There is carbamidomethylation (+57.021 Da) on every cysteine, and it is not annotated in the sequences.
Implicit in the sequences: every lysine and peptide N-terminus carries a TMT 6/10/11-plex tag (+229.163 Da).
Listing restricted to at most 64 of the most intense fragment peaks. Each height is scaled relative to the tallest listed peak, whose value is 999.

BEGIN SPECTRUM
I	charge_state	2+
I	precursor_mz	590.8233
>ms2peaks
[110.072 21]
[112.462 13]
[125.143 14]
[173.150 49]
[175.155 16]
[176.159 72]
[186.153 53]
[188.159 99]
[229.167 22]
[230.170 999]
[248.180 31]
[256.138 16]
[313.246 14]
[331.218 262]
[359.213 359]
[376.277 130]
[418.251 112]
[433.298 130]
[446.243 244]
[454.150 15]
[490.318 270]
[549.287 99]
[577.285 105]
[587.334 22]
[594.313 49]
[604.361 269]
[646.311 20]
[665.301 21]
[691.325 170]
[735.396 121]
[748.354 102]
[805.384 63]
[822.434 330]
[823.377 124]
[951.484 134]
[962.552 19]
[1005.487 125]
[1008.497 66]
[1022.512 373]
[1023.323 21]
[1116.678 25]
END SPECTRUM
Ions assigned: 230.170 is whole tag; 331.218 is a1; 359.213 is b1; 376.277 is y1; 418.251 is a2; 433.298 is y2; 446.243 is b2; 490.318 is y3; 549.287 is a3; 577.285 is b3; 587.334 is y4-NH3; 604.361 is y4; 691.325 is b4; 735.396 is y5; 748.354 is b5; 805.384 is b6; 822.434 is y6
Best candidate: ESMNGGK
Reliability: 0.99
Chemical formula: C43[13C]8H87N11[15N]2O16S
Backbone bonds with an ion: 6 of 6
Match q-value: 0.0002
Source protein: Aldehyde dehydrogenase 1A1 (ALDH1A1, P00352)
Residues: 107-113
Species: Homo sapiens
Measured neutral mass: 1179.632 Da
Peptide ends: one end was not made by the enzyme
Order not shown by the fragments: none

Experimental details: Biological source: Homo sapiens. Kinobeads competition pull-down with PARP inhibitors (olaparib, talazoparib, niraparib) in a lysate mix of human cell lines and placenta, in a 9-point dose-response with TMT quantification. The aim is to find kinase off-targets of each inhibitor. Experimental condition: material: lysate mix of HEK293, K-562, HepG2 cells and placenta; method: kinobeads pull-down, TMT labelled. Proteins were digested with trypsin.